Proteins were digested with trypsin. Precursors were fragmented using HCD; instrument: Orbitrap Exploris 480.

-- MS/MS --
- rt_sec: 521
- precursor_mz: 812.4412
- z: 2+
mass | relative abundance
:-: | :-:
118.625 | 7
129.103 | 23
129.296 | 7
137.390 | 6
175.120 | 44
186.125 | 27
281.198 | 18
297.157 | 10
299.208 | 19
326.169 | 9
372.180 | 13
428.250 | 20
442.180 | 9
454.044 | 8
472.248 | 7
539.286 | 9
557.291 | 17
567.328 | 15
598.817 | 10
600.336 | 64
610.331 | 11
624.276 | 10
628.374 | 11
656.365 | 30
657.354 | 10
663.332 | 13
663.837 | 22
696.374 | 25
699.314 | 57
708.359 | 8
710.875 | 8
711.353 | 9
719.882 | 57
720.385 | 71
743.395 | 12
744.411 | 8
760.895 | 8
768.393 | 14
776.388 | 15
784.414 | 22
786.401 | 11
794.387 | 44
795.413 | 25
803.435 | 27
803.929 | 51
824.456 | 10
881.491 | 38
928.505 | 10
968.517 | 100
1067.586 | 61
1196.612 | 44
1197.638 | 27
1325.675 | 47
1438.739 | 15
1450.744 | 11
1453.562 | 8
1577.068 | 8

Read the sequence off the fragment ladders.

The precursor ion (m/z 812.4412, charge 2+) has a neutral mass of 1622.868 Da.

y series | from C-terminus | start H2O + H+ (19.018):
y1 175.120: +156.102 = R
y? 567.328: +392.208 = a stretch of undetermined residues
y? 696.374: +129.046 = E
y? 824.456: +128.082 = K
y? 881.491: +57.035 = G
y? 968.517: +87.026 = S
y? 1067.586: +99.069 = V
y? 1196.612: +129.026 = E
y? 1438.739: +242.127 = possibly E + L/I, or K + N (order not shown)
Step from the final y ion to the whole peptide (MH+): 185.14 = possibly G + K (order not shown)

b series, reading in from the N-terminus, initial value a proton (1.007):
b2 186.125: +185.118 = possibly G + K (order not shown)
b3 299.208: +113.083 = L/I
b4 428.250: +129.042 = E
b5 557.291: +129.041 = E
b6 656.365: +99.074 = V
b7 743.395: +87.030 = S
b9 928.505: +185.110 = possibly G + K (order not shown)

Combined: <gap 185.118>LEEVSGKE<gap 392.208>R. These steps give only the mass of each gap. Each L may be isoleucine.

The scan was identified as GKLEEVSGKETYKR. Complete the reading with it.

- GK: calculated 185.116, observed 185.118
- TYK: calculated 392.206, observed 392.208
The whole peptide comes to 1622.863 Da, against 1622.868 measured.

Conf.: confident
Peak annotations: {"175.12": "y1", "186.13": "b2", "281.20": "b3-H2O", "299.21": "b3", "372.18": "internal LEE", "428.25": "b4", "539.29": "b5-H2O", "557.29": "b5", "567.33": "y4", "598.82": "y10²⁺", "656.37": "b6", "663.33": "y11²⁺", "696.37": "y5", "710.88": "y12-H2O²⁺", "711.35": "y12-NH3²⁺", "719.88": "y12²⁺", "720.39": "y12²⁺ iso1", "743.40": "b7", "803.44": "precursor-H2O²⁺", "803.93": "precursor-NH3²⁺", "824.46": "y6", "881.49": "y7", "928.51": "b9", "968.52": "y8", "1067.59": "y9", "1196.61": "y10", "1325.68": "y11", "1438.74": "y12"}